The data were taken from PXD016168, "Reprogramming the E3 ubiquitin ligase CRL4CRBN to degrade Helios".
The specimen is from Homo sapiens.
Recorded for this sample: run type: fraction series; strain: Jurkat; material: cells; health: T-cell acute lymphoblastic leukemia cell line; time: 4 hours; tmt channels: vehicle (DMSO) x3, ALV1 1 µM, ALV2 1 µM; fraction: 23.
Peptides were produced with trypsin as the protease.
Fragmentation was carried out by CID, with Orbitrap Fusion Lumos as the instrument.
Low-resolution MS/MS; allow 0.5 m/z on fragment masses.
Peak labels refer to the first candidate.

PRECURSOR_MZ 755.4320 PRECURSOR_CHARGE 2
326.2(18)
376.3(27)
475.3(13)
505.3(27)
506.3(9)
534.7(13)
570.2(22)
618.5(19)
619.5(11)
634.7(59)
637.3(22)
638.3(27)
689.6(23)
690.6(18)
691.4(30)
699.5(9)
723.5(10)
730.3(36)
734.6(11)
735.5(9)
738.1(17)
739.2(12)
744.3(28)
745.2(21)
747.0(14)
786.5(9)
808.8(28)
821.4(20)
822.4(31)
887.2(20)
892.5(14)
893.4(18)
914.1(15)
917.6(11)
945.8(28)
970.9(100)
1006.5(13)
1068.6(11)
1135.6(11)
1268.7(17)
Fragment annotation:
- y1, 376.3
- y2, 505.3
- y4, 689.6
- b4, 734.6
- b5, 821.4
Proposed peptide: (tmt)-YILDSSPEK(tmt)
Posterior probability: 90%
Other candidates: none found
Modified residues: a TMT 6/10/11-plex tag on the N-terminus and a TMT 6/10/11-plex tag on K9 | Chemical formula: C63[13C]8H114N12[15N]2O21 | Calculated monoisotopic mass: 1508.8492 Da | Error: +0.2 ppm | Matched intensity: 13% | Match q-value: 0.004 | Taxon: Homo sapiens | Observed mass: 1508.849 Da